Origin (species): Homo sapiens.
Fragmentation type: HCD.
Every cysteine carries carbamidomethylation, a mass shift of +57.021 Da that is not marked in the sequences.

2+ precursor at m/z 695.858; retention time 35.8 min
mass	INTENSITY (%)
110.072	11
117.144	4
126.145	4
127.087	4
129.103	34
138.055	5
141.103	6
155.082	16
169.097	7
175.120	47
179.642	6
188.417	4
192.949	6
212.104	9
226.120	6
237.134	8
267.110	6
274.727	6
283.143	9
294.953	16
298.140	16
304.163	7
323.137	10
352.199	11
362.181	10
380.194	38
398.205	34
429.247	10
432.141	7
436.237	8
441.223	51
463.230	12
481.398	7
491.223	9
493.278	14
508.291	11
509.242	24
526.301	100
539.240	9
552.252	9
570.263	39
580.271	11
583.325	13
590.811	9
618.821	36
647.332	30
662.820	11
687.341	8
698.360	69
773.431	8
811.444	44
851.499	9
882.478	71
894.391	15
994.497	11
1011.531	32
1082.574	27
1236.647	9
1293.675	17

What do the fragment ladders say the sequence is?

The precursor ion (m/z 695.858, charge 2+) has a neutral mass of 1389.701 Da.

y ladder, read from the C-terminal end, beginning with water plus a proton (19.018):
y1 175.120: +156.102 = R
y2 304.163: +129.043 = E
y3 441.223: +137.060 = H
y4 570.263: +129.040 = E
y5 698.360: +128.097 = K
y6 811.444: +113.084 = L/I
y7 882.478: +71.034 = A
y8 1011.531: +129.053 = E
y9 1082.574: +71.043 = A
y11 1236.647: +154.073 = maybe G + P; order not shown
y12 1293.675: +57.028 = G
Delta mass, final y ion to intact peptide (MH+): 97.03 = P

Beginning at a proton (1.007), read the b ions from the N-terminus:
b2 155.082: +154.075 = maybe G + P; order not shown
b3 212.104: +57.022 = G
b5 380.194: +168.090 = maybe A + P; order not shown
b6 509.242: +129.048 = E
b7 580.271: +71.029 = A

The complement of y 1082.574 lies 97.04 from b 212.104: P

Peptide match PGGPAEAIKEHER; calc. mass 1389.700 Da. Note that the steps do not separate L from I.

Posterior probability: 99%
Interpreted peaks: y1 at 175.12 | y2 at 304.16 | y3 at 441.22 | y4 at 570.26 | y5 at 698.36 | y6 at 811.44 | y7 at 882.48 | y8 at 1011.53 | y9 at 1082.57 | y11 at 1236.65 | y11++ at 618.82 | y12 at 1293.68 | y12++ at 647.33 | b2 at 155.08 | b3 at 212.10 | b5 at 380.19 | b6 at 509.24 | b7 at 580.27 | y4-H2O at 552.25 | y8-NH3 at 994.50 | b5-H2O at 362.18 | b6-H2O at 491.22 | a2 at 127.09 | a5 at 352.20 | precursor-NH3++ at 687.34 | internal PA-CO at 141.10 | internal PA at 169.10 | internal GPA at 226.12 | internal EH at 267.11 | internal GGPA at 283.14 | internal PAE at 298.14 | internal IKEH at 508.29 | immonium H at 110.07